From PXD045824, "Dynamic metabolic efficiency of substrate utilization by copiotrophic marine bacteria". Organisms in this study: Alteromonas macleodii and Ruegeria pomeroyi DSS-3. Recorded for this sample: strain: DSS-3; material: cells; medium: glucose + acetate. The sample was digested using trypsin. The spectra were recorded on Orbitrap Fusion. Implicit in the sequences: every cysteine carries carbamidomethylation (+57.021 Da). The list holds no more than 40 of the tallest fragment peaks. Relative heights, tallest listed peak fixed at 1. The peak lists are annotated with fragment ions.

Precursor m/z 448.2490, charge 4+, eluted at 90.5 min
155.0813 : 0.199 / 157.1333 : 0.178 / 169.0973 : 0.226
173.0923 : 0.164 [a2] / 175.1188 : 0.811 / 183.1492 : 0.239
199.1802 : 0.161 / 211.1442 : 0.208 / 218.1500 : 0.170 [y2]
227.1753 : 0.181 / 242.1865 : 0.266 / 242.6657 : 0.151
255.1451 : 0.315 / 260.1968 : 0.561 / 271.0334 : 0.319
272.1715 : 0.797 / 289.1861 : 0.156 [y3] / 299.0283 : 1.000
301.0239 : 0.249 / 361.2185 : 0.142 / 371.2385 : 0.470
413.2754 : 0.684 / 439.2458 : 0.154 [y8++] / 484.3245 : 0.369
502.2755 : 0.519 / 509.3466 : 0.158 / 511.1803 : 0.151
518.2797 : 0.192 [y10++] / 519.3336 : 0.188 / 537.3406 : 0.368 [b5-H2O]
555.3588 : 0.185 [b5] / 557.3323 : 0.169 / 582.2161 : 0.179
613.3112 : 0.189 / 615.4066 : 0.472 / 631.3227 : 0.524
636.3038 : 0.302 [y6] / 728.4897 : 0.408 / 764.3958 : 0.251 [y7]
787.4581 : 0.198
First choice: EALKLAESALKESMAAK
Confidence in the match: highly likely, 90%
Competing matches: none in contention
Mods: none; Chemical formula: C77H136N20O26S; Monoisotopic mass: 1788.9655 Da; Error: +0.8 ppm; Matched intensity: 15%; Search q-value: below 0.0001; From protein: Uncharacterized protein (SPO2721, Q5LPX5); Location: 57-73